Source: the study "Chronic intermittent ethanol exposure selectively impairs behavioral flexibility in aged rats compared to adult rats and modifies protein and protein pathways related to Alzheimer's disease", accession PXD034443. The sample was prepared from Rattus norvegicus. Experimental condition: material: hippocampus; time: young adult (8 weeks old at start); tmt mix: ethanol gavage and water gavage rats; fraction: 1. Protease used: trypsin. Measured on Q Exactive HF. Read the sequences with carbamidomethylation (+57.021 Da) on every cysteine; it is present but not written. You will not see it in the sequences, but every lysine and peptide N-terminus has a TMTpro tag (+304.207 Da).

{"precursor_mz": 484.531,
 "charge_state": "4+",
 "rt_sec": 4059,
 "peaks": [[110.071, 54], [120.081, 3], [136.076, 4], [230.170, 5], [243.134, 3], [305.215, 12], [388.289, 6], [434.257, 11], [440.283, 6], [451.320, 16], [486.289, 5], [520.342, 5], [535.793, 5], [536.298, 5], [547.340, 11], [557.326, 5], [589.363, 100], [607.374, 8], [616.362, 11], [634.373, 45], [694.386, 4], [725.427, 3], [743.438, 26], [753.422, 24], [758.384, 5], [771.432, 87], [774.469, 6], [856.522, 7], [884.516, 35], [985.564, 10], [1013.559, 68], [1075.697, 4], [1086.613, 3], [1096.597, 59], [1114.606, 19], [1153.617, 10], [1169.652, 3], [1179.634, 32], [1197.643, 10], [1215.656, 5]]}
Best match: ELSHLETTISS(-h2o)K
Confidence in the match: 75%
Also possible: ELSHLETTIS(-h2o)SK (10%); none of these (15%)
Too few site-determining ions to place the modification firmly.
Observed mass: 1934.095 Da
Peak assignments for the leading candidate:
451.320  y1
520.342  y2
607.374  y3
434.257  b1
547.340  b2
634.373  b3
771.432  b4
884.516  b5
1013.559  b6
1114.606  b7
1215.656  b8
589.363  y3-H2O
616.362  b3-H2O
753.422  b4-H2O
1096.597  b7-H2O
1197.643  b8-H2O
743.438  a4
856.522  a5
985.564  a6
1086.613  a7
243.134  int LE
110.071  H immonium
305.215  tag ion